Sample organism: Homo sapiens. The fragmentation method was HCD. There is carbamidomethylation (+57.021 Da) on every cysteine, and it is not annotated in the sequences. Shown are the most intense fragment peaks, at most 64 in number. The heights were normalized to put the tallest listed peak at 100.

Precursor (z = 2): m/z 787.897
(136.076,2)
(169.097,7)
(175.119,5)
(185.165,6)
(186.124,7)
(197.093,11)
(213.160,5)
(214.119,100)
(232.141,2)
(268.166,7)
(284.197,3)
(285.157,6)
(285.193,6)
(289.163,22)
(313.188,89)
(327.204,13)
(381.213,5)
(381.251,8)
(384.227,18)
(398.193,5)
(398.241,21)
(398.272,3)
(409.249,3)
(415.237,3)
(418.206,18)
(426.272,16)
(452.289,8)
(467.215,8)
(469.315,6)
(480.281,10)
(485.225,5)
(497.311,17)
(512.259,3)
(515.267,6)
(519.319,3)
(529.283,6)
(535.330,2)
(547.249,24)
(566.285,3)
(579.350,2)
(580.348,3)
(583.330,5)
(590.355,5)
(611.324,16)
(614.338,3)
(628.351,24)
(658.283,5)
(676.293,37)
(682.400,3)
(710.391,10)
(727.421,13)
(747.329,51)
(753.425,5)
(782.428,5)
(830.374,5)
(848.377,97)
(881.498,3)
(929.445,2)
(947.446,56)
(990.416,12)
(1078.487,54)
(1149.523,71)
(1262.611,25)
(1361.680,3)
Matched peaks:
y1: 175.119
VI-CO internal: 185.165
a2: 186.124
b2-NH3: 197.093
VI internal: 213.160
b2: 214.119
y2: 232.141
VIA internal: 284.197
a3: 285.193
y3: 289.163
b3: 313.188
NVI internal: 327.204
NVIA internal: 398.241
b4-NH3: 409.249
VIAM internal: 415.237
y4: 418.206
b4: 426.272
a5: 469.315
b5-NH3: 480.281
b5: 497.311
y5: 547.249
b6-NH3: 611.324
b6: 628.351
y6-H2O: 658.283
y6: 676.293
b7-NH3: 710.391
b7: 727.421
y7: 747.329
y8-H2O: 830.374
y8: 848.377
b9-H2O: 881.498
y9: 947.446
y10: 1078.487
y11: 1149.523
y12: 1262.611
y13: 1361.680
Candidates, best first:
* VNVIAMVTAEEEGGR [near certain, 99%]
Modified residues: none
Elemental formula: C65H111N19O24S
Protein: Tyrosine-protein phosphatase non-receptor type 14 (PTPN14, Q15678)
Residues: 1002-1016
Precursor neutral mass: 1573.779 Da